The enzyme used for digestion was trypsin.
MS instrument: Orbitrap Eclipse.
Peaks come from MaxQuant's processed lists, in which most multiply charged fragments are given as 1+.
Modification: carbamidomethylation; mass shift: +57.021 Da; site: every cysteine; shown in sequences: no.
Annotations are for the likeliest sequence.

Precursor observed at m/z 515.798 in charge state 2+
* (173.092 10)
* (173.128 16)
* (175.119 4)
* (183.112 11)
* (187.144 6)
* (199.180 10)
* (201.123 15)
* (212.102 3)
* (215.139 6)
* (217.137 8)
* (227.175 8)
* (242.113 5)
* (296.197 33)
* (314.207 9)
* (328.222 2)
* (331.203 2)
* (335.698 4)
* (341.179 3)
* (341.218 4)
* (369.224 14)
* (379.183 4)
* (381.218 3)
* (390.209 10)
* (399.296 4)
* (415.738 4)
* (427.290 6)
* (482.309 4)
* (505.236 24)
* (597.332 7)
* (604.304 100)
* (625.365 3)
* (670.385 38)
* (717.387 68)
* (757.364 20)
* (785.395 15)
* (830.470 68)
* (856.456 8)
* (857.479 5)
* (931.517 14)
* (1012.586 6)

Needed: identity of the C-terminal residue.
R, that is, arginine.

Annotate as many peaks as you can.
175.12 -> y1 +R | 390.21 -> y3 +NT | 505.24 -> y4 +D | 604.30 -> y5 +V | 717.39 -> y6 +I | 830.47 -> y7 +L | 415.74 -> y7++ | 931.52 -> y8 +T | 201.12 -> b2 +VT | 314.21 -> b3 +L | 427.29 -> b4 +I | 183.11 -> b2-H2O | 296.20 -> b3-H2O | 173.13 -> a2 | 399.30 -> a4 | 187.14 -> TL-CO internal | 199.18 -> LI-CO internal | 215.14 -> TL internal | 227.18 -> LI internal | 328.22 -> TLI internal

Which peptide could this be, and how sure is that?
VTLIVDNTR
Probability correct: 99%

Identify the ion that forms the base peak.
The m/z 604.304 peak is y5, meaning the last 5 residues (VDNTR), charge 1+.

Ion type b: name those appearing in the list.
b2, b3 and b4.